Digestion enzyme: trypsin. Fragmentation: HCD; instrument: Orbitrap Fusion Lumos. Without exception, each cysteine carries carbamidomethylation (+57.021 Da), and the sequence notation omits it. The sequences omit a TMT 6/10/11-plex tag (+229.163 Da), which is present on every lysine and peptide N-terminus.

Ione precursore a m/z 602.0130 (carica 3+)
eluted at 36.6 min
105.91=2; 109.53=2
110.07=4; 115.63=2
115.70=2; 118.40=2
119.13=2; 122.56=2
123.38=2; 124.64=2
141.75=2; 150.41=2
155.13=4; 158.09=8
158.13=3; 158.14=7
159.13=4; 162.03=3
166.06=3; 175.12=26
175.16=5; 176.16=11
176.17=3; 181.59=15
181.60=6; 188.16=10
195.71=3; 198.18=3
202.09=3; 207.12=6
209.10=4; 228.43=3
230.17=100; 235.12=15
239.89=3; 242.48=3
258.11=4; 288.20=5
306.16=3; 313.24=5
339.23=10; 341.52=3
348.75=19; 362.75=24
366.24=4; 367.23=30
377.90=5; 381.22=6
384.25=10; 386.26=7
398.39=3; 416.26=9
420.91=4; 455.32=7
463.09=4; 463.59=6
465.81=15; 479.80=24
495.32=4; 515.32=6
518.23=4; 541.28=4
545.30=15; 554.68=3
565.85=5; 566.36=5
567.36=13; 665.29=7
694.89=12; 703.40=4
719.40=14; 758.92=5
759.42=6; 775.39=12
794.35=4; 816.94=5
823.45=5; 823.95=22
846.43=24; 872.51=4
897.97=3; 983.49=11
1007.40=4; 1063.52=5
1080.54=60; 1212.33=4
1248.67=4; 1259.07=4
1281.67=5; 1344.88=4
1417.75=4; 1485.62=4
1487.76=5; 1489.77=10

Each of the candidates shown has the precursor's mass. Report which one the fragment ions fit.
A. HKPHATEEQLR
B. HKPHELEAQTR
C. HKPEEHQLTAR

The answer is HKPHATEEQLR, option A. Matches among the b and y ions: 16 for A, 8 for B and 6 for C.

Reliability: confident
Peak labels:
Imm-H 110.07
y1-NH3+ 158.09
y1+ 175.12
cleaved tag 230.17
y2+ 288.20
int PHA 306.16
a1+ 339.23
b2++ 362.75
b1+ 367.23
y3+ 416.26
b4++ 479.80
b5++ 515.32
y4+ 545.30
b6++ 565.85
int PHATEE 665.29
b8++ 694.89
y10++ 719.40
b9++ 758.92
b9++ isotope 759.42
y6+ 775.39
y7+ 846.43
y8+ 983.49
y9-NH3+ 1063.52
y9+ 1080.54